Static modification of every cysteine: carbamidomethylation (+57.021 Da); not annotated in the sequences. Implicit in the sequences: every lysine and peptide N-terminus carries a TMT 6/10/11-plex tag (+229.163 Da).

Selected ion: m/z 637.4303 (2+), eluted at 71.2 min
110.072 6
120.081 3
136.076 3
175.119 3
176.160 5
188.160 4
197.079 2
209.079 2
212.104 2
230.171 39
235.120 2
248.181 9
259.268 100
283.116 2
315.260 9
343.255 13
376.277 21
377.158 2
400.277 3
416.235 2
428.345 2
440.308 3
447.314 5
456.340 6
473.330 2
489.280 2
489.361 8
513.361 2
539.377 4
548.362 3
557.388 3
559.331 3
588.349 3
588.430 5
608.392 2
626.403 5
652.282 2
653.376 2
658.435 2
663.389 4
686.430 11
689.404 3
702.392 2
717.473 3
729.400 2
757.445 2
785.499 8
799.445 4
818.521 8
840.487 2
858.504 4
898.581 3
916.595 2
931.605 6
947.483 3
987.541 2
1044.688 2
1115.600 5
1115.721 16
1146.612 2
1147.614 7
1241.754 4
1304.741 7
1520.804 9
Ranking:
1. LITEVIK (prob. 0.99)
Chemical formula: C54[13C]8H110N10[15N]2O15
Calculated monoisotopic mass: 1272.8423 Da
Intensity explained: 36%
Observed mass: 1272.846 Da
Peak identities: 230.171 intact tag | 315.260 a1 | 343.255 b1 | 376.277 y1 | 428.345 a2 | 456.340 b2 | 489.361 y2 | 539.377 b3-H2O | 557.388 b3 | 588.430 y3 | 658.435 a4 | 686.430 b4 | 717.473 y4 | 785.499 b5 | 818.521 y5 | 898.581 b6 | 931.605 y6

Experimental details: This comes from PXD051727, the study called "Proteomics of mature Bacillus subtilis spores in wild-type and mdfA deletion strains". Taxonomy: Bacillus subtilis PY79. Sample details: strain: PY79; material: mature spores; extract: high pH reversed-phase peptide fraction; fraction: 5. Digestion protease: trypsin. The experiment used Orbitrap Fusion as its mass spectrometer.